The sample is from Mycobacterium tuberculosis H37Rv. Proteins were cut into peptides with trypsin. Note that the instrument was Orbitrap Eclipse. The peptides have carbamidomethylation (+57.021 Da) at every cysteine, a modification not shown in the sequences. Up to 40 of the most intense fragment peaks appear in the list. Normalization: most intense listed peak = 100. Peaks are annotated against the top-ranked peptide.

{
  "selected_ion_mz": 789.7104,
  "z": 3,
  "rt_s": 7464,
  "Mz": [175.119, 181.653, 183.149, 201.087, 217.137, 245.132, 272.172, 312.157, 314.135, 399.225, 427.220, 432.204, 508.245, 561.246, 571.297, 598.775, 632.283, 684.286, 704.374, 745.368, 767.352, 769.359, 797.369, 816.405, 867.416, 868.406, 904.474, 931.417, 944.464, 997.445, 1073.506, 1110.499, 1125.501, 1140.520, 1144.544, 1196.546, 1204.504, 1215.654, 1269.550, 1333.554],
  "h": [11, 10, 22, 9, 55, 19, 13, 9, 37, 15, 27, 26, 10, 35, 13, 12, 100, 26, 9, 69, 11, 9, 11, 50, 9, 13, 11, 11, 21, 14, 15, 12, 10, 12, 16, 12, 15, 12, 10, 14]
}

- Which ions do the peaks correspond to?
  {"175.119": "y1 +R", "272.172": "y2 +P", "432.204": "y3 +C", "561.246": "y4 +E", "632.283": "y5 +A", "745.368": "y6 +I", "816.405": "y7 +A", "944.464": "y8 +Q", "1073.506": "y9 +E", "1144.544": "y10 +A", "314.135": "b3 +TDP", "427.220": "b4 +I", "1110.499": "b10", "399.225": "a4", "201.087": "internal AE", "312.157": "internal PVD", "684.286": "internal PVDQED"}

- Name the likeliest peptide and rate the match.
  TDPIPVDQEDLAEQAIAECPR [99%]

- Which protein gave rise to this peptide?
  Ferredoxin (fdxD, I6X7H4), residues 36 to 56.